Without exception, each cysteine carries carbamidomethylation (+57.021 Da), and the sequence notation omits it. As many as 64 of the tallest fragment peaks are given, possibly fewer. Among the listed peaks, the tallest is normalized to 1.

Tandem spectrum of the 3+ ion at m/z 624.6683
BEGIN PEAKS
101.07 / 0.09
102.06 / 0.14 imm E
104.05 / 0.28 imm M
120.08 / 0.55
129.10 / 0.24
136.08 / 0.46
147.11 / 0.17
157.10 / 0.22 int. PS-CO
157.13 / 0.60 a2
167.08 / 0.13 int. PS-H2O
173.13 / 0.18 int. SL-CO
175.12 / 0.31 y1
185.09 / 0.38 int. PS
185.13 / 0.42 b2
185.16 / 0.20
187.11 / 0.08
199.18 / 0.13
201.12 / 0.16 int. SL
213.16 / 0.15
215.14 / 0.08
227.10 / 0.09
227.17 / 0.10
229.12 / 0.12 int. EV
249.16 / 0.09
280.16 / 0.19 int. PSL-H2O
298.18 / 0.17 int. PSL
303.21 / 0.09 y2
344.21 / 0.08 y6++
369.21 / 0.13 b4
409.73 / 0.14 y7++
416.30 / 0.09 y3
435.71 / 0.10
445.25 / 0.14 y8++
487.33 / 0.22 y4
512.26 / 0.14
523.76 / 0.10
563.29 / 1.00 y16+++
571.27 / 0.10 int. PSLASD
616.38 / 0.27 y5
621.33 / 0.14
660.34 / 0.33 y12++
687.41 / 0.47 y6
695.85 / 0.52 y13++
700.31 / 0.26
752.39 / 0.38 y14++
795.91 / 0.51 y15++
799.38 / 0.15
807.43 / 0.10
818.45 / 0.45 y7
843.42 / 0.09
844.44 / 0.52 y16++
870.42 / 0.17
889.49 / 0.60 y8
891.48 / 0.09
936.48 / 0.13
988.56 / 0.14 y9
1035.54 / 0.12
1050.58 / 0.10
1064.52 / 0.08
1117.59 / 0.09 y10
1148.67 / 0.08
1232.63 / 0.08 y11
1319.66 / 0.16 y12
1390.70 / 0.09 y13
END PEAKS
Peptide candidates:
- IAPSLASDEVAMAEAIKR, very high
Elemental formula: C80H138N22O27S; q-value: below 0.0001; From protein: Uncharacterized protein (AXG93_3818s1140, A0A176VK20); Residues: 54-71; Precursor neutral mass: 1870.983 Da; Stretches of unproven order: I1-A2

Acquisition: Derived from Marchantia polymorpha. Experimental condition: run type: fraction series; material: thallus with rhizoids; pooled conditions: Tak-1, Tak-2, Mpfer-1, Mpmri-1; extract: strong cation exchange fractionation; fraction: SCX fraction 8. Peptides were generated by digestion with trypsin. MS instrument: Q Exactive Plus | fragmentation: HCD.